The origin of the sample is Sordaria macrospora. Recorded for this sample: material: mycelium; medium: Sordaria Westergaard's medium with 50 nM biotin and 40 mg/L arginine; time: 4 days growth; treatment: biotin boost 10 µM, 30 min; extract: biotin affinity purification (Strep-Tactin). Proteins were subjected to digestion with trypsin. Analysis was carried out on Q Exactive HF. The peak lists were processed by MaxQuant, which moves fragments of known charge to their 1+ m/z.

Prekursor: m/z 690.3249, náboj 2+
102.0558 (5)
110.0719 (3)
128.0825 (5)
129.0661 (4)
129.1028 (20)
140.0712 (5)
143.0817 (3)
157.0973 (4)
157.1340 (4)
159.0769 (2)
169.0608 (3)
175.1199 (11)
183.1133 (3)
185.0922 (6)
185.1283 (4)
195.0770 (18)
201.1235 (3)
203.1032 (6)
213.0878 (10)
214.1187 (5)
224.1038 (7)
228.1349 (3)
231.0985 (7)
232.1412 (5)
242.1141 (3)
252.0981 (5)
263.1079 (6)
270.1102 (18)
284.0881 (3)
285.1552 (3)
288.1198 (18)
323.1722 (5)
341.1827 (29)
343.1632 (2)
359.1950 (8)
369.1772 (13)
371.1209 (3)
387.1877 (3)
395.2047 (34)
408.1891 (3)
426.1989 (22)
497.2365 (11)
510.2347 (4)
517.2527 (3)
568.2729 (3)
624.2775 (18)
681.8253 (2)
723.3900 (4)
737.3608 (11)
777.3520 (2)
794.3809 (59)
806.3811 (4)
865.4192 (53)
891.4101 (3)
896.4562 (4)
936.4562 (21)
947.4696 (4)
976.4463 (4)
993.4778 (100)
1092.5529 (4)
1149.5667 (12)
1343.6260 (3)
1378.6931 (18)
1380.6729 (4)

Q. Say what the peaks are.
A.
mz,ion
175.1199,y1 +R
232.1412,y2 +G
395.2047,y3 +Y
510.2347,y4 +D
624.2775,y5 +N
737.3608,y6 +L
794.3809,y7 +G
865.4192,y8 +A
936.4562,y9 +A
993.4778,y10 +G
1092.5529,y11 +V
1149.5667,y12 +G
231.0985,b2 +ET
288.1198,b3 +G
387.1877,b4 +V
777.3520,y7-NH3
976.4463,y10-NH3
213.0878,b2-H2O
270.1102,b3-H2O
369.1772,b4-H2O
426.1989,b5-H2O
568.2729,b7-H2O
102.0558,a1
203.1032,a2
359.1950,a4
681.8253,parent-NH3++
129.0661,internal-GA
129.1028,internal-GV-CO
143.0817,internal-AA
157.0973,internal-GV
159.0769,internal-TG
214.1187,internal-GVG
228.1349,internal-LN
285.1552,internal-GLN
343.1632,internal-LND

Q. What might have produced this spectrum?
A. ETGVGAAGLNDYGR (90%)

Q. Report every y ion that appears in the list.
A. y1, y2, y3, y4, y5, y6, y7, y8, y9, y10, y11 and y12.

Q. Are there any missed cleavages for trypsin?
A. Count: 0.

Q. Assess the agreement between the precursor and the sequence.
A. Using the theoretical m/z of 690.3311, one obtains an error of -9.0 ppm.